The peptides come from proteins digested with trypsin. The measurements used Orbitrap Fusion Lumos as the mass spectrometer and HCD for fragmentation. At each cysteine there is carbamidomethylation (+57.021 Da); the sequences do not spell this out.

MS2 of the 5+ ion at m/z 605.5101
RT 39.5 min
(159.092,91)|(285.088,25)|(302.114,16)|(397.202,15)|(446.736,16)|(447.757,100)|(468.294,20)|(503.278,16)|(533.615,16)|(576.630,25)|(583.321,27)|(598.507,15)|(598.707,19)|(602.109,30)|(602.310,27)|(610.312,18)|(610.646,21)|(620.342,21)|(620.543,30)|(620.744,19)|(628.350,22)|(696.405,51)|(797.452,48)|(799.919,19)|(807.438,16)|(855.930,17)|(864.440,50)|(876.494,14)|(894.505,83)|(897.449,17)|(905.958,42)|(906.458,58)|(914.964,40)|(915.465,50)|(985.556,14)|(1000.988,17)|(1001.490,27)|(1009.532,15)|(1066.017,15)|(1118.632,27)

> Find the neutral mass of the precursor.
Mass (neutral) 3022.514 Da, computed as (m/z − 1.00728) × 5.

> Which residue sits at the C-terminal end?
Lysine, i.e. K.

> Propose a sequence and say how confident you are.
QIREHEVLIHVEDETWDPTLDHLAK - confident, 99%

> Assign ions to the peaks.
| m/z | ion |
|---|---|
| 468.294 | y4 |
| 583.321 | y5 +D |
| 696.405 | y6 +L |
| 797.452 | y7 +T |
| 894.505 | y8 +P |
| 447.757 | y8²⁺ |
| 1009.532 | y9 +D |
| 397.202 | b6²⁺ |
| 446.736 | b7²⁺ +V |
| 503.278 | b8²⁺ +L |
| 1118.632 | b9 +I |
| 628.350 | b10²⁺ +H |
| 799.919 | b13²⁺ +VED |
| 533.615 | b13³⁺ |
| 864.440 | b14²⁺ +E |
| 576.630 | b14³⁺ |
| 914.964 | b15²⁺ +T |
| 610.312 | b15³⁺ |
| 876.494 | y8-H2O |
| 1000.988 | y17-H2O²⁺ |
| 1001.490 | y17-NH3²⁺ |
| 855.930 | b14-NH3²⁺ |
| 905.958 | b15-H2O²⁺ |
| 906.458 | b15-NH3²⁺ |
| 602.109 | precursor-NH3⁵⁺ |
| 302.114 | internal WD |
| 159.092 | immonium W |
| 602.310 | precursor-NH3⁵⁺ M+1 |
| 610.646 | b15³⁺ M+1 |
| 915.465 | b15²⁺ M+1 |

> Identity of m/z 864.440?
For m/z 864.440, the assignment is b14²⁺: the first 14 residues (QIREHEVLIHVEDE), charge 2+.

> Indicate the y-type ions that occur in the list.
y4, y5, y6, y7, y8 and y9.

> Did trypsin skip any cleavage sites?
The chain stayed uncut after R3, which makes 1.